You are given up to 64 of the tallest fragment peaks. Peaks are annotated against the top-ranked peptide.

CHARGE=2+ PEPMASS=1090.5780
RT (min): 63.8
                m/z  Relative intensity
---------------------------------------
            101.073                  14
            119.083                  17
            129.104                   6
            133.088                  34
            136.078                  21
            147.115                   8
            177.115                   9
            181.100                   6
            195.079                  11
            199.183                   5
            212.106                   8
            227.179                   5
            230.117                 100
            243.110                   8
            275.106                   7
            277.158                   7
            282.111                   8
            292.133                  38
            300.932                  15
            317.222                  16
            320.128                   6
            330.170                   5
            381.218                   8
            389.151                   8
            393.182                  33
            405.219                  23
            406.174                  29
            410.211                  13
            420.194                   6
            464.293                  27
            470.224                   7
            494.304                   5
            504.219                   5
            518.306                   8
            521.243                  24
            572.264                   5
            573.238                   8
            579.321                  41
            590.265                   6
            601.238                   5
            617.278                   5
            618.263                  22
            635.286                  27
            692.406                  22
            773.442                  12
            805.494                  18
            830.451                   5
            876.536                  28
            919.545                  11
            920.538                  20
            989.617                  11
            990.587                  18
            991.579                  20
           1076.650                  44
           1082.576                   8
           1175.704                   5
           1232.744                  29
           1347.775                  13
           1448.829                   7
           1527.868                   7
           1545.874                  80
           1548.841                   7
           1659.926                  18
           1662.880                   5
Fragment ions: 147.12 y1 | 317.22 y3 | 464.29 y4 | 579.32 y5 | 692.41 y6 | 805.49 y7 | 876.54 y8 | 989.62 y9 | 1076.65 y10 | 1232.74 y12 | 1347.78 y13 | 1448.83 y14 | 1545.87 y15 | 773.44 y15^2 | 1659.93 y16 | 230.12 b2 | 393.18 b3 | 521.24 b4 | 635.29 b5 | 129.10 y1-H2O | 1527.87 y15-H2O | 212.11 b2-H2O | 504.22 b4-NH3 | 617.28 b5-H2O | 618.26 b5-NH3 | 199.18 internal-LI-CO | 227.18 internal-LI | 243.11 internal-QN | 292.13 internal-QY | 320.13 internal-DFG | 420.19 internal-QYQ | 101.07 Q immonium | 136.08 Y immonium
Top hit: TQYQNPTDGVSIALIDFGLK, 0.99
Mods: none; Calculated monoisotopic mass: 2179.1161 Da; Mass error: +11.6 ppm; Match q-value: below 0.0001; Observed mass: 2179.141 Da; Residues the ladder does not order: T1-Q2, G9-V10, G18-L19
Likely interfering peptide: LYQLLDDDLVAPNTLIFSK/2 at m/z 1089.60, with 277.16 b2 | 381.22 y3 | 405.22 b3 | 494.30 y4 | 518.31 b4

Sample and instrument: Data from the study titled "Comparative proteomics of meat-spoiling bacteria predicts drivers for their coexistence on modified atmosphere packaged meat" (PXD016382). Recorded for this sample: material: bacterial cells; medium: meat simulation medium; time: exponential growth phase. Proteolytic enzyme: trypsin. Instrument: Q Exactive HF-X (fragmentation by HCD).